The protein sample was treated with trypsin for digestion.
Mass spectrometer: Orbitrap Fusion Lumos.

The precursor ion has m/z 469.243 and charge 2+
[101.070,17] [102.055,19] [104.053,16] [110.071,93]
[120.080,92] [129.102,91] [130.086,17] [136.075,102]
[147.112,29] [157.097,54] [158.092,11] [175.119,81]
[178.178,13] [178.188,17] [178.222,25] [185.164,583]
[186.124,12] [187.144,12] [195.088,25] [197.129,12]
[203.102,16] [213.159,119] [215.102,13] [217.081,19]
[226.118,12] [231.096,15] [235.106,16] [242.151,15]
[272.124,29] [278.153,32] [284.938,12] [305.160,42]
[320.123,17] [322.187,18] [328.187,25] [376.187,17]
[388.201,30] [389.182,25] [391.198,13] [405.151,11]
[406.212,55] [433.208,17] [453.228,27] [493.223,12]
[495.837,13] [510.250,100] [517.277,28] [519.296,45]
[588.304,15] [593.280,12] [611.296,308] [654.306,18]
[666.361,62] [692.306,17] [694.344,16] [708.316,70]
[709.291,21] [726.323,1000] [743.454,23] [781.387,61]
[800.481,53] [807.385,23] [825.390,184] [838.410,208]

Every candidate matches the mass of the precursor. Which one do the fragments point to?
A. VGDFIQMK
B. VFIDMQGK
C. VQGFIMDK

A, namely VGDFIQMK. Count the b and y ions that match: 10 for A, 2 for B and 2 for C.

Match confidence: confident, 99%
Fragment matches: 838.410 -> y7, 120.080 -> immonium F, 129.102 -> a2, 666.361 -> y5, 781.387 -> y6, 406.212 -> y3, 157.097 -> b2, 519.296 -> y4, 278.153 -> y2, 388.201 -> y3-H2O, 147.112 -> y1, 272.124 -> b3, 389.182 -> y3-NH3, 101.070 -> immonium Q, 130.086 -> y1-NH3, 104.053 -> immonium M, 391.198 -> y6^2+